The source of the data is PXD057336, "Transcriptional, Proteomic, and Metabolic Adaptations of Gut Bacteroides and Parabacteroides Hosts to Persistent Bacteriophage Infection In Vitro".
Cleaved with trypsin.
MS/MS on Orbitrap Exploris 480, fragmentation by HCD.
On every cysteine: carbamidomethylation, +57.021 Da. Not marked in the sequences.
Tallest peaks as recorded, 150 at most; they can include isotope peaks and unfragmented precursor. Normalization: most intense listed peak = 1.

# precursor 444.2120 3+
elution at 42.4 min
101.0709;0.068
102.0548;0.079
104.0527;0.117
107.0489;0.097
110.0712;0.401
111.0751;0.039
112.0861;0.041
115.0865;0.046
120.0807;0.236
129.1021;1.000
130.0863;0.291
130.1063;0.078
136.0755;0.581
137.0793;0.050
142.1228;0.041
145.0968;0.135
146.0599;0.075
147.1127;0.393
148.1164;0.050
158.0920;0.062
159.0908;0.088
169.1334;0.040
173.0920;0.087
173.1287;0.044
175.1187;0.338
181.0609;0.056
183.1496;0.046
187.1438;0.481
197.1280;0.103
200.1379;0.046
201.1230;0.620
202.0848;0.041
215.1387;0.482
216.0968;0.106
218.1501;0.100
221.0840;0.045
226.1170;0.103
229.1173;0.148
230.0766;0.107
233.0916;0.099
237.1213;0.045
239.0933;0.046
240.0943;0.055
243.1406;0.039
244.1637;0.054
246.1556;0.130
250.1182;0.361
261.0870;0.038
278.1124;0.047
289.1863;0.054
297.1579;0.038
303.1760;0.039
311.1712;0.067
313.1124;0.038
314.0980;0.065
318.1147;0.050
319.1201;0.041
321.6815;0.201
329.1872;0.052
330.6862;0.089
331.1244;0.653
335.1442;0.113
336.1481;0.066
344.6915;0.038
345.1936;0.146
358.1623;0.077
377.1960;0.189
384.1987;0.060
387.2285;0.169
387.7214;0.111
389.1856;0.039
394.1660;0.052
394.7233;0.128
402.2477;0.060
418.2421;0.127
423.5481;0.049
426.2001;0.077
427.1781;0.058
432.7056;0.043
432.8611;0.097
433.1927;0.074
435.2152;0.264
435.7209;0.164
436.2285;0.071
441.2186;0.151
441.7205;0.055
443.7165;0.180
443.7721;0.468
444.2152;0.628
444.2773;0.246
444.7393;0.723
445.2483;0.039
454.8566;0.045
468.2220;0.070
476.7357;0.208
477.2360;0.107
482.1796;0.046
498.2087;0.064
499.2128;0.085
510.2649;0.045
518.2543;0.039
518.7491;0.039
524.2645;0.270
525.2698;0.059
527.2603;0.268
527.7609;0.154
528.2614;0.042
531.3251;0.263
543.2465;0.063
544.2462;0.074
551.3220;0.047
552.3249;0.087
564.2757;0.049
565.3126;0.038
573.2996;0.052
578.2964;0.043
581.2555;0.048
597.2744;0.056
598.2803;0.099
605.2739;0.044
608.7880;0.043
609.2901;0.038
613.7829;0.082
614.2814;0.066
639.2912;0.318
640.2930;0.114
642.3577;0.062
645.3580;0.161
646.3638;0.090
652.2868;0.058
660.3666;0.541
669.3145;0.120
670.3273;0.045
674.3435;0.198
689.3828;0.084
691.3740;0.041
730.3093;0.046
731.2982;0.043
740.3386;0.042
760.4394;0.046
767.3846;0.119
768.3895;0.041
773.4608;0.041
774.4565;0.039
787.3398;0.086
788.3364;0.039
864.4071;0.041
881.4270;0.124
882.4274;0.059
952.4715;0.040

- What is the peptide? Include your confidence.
  NYTANKDFMAR
Est. probability: 0.99

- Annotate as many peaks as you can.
  y1 at 175.12; y2 at 246.16; y3 at 377.20; y4 at 524.26; y5 at 639.29; y6 at 767.38; y6(2+) at 384.20; y7 at 881.43; y7(2+) at 441.22; y8 at 952.47; y8(2+) at 476.74; y9(2+) at 527.26; y10(2+) at 608.79; b2 at 278.11; y1-NH3 at 158.09; y7-NH3 at 864.41; y7-NH3(2+) at 432.71; y8-NH3(2+) at 468.22; y9-H2O(2+) at 518.25; y9-NH3(2+) at 518.75; b2-NH3 at 261.09; a2 at 250.12; immonium M at 104.05; immonium R-NH3 at 112.09; immonium F at 120.08; immonium Y at 136.08; immonium Y iso1 at 137.08; y7(2+) iso1 at 441.72; y8(2+) iso1 at 477.24; y4 iso1 at 525.27; y9(2+) iso1 at 527.76; y9(2+) iso2 at 528.26; y10(2+) iso1 at 609.29; y5 iso1 at 640.29; y6 iso1 at 768.39; y7 iso1 at 882.43

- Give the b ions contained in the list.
  b2.

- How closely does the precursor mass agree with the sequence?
  Expected m/z 444.2118; deviation +0.5 ppm.